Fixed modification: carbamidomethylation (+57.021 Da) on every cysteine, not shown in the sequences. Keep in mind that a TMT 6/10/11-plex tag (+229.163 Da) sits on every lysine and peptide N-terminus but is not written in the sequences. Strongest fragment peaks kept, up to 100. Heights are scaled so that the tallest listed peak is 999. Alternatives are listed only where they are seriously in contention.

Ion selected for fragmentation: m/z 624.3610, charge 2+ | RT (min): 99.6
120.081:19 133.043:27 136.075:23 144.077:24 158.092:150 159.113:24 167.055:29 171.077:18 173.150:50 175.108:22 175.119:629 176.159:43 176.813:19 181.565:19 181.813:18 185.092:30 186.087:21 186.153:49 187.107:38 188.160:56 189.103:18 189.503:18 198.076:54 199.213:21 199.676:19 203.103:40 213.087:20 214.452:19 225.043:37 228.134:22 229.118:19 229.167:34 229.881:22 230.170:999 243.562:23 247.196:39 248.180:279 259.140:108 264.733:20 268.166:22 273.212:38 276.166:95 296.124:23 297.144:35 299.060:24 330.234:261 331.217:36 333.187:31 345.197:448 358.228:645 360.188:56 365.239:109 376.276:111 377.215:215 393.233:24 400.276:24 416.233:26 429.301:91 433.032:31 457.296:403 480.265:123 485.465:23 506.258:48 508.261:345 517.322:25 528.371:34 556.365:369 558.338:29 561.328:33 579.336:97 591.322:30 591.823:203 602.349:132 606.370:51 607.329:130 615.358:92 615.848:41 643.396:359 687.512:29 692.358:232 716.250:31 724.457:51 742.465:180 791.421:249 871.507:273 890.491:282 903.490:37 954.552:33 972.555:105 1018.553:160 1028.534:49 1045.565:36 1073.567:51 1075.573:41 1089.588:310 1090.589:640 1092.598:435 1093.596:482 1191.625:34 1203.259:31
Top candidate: QVVSVETTR, 0.99
Calculated mass: 1246.7084 Da; Precursor neutral mass: 1246.707 Da; Residues the ladder does not order: none
Explained peaks:
* 158.092 = y1-NH3
* 159.113 = internal-VS-CO
* 175.108 = internal-TT-CO
* 175.119 = y1
* 185.092 = internal-TT-H2O
* 187.107 = internal-VS
* 203.103 = internal-TT
* 229.118 = internal-VE
* 230.170 = tag ion
* 259.140 = y2-NH3
* 276.166 = y2
* 330.234 = a1
* 358.228 = b1
* 360.188 = y3-NH3
* 377.215 = y3
* 429.301 = a2
* 457.296 = b2
* 506.258 = y4
* 528.371 = a3
* 556.365 = b3
* 615.358 = precursor-H2O++
* 615.848 = precursor-NH3++
* 643.396 = b4
* 692.358 = y6
* 724.457 = b5-H2O
* 742.465 = b5
* 791.421 = y7
* 871.507 = b6
* 890.491 = y8
* 954.552 = b7-H2O
* 972.555 = b7

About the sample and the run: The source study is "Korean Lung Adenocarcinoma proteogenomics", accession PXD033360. Sample organism: Homo sapiens. Recorded for this sample: material: lung tissue; clinical group: never-smoker lung adenocarcinoma without EGFR or ALK alteration; extract: tryptic peptides, high-pH reversed-phase fraction, global proteome; fraction: 9. Digestion was done with trypsin. Run on Q Exactive, fragmented with HCD.